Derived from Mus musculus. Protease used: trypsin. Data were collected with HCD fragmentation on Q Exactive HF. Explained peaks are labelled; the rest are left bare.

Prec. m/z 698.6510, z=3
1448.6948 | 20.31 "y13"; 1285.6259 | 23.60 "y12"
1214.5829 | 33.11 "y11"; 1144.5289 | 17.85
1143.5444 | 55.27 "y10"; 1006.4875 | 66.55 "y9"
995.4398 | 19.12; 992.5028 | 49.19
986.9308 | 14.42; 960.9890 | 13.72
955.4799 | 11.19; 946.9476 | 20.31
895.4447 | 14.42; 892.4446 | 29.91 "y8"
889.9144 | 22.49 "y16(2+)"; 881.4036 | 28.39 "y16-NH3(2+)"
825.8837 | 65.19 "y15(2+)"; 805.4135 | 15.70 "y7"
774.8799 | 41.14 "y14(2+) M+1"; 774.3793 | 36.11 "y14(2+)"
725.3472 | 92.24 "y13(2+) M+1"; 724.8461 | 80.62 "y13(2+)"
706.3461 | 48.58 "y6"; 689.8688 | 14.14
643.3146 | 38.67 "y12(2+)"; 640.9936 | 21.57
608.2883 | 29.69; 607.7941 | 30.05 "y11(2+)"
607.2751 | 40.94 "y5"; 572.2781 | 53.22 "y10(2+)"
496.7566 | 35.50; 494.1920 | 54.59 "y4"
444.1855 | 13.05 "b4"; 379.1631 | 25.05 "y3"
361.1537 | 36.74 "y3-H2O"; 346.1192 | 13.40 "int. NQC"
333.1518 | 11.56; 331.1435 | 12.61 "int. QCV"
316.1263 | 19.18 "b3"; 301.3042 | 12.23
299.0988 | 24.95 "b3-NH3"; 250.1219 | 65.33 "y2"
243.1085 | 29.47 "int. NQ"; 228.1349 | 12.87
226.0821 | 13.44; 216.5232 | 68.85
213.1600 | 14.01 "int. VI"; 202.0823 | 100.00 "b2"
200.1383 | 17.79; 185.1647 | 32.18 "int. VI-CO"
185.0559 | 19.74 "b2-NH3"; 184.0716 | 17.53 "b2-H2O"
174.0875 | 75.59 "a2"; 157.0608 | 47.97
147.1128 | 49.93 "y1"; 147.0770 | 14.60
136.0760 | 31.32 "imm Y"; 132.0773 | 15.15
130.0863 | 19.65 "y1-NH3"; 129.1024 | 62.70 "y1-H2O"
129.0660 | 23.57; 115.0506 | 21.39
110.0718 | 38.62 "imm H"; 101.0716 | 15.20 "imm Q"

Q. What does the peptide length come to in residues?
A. Its length is 19 residues.

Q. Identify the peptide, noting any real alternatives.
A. NSNQCVYAAHNSVVIDECK, very high

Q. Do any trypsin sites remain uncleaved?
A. The peptide contains none.